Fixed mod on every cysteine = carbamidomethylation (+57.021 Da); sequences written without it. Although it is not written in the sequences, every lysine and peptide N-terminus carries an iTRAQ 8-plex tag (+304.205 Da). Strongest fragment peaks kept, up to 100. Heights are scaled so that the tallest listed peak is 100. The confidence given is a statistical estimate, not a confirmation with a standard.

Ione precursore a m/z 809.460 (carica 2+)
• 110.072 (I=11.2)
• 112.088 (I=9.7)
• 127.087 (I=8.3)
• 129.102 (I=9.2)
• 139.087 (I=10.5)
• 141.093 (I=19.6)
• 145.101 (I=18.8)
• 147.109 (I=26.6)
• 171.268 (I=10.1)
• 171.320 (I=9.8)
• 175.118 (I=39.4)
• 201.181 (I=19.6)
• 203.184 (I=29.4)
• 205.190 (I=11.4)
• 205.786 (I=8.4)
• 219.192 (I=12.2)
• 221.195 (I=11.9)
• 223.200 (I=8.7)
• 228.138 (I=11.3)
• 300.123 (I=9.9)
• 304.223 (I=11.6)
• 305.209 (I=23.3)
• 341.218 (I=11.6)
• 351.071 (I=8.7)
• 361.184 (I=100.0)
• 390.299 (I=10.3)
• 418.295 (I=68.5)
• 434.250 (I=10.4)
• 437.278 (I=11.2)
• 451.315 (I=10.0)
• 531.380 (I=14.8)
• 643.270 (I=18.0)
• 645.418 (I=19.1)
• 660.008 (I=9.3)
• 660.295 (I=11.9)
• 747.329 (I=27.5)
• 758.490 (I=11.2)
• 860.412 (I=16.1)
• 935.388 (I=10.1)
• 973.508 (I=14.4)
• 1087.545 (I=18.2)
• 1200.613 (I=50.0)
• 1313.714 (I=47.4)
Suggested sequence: ILNLLSPSDGER (high, 99%)
Calculated mass: 1616.9040 Da | Explained intensity: 52% | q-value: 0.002 | Neutral mass: 1616.905 Da
Peak annotations: 361.184 y3; 418.295 b1; 1200.613 y11; 175.118 y1; 747.329 y7; 645.418 b3; 1087.545 y10; 643.270 y6-NH3; 860.412 y8; 531.380 b2; 973.508 y9; 660.295 y6; 341.218 int. LNL; 390.299 a1; 112.088 Imm-R-NH3

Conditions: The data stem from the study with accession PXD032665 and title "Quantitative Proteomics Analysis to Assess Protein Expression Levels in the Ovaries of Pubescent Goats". Taxonomy: Capra hircus. Recorded for this sample: strain: Anhui white goat; material: ovary; itraq mix: prepubertal and pubertal ovaries. Enzyme used for proteolysis: trypsin. Data were collected on Q Exactive HF.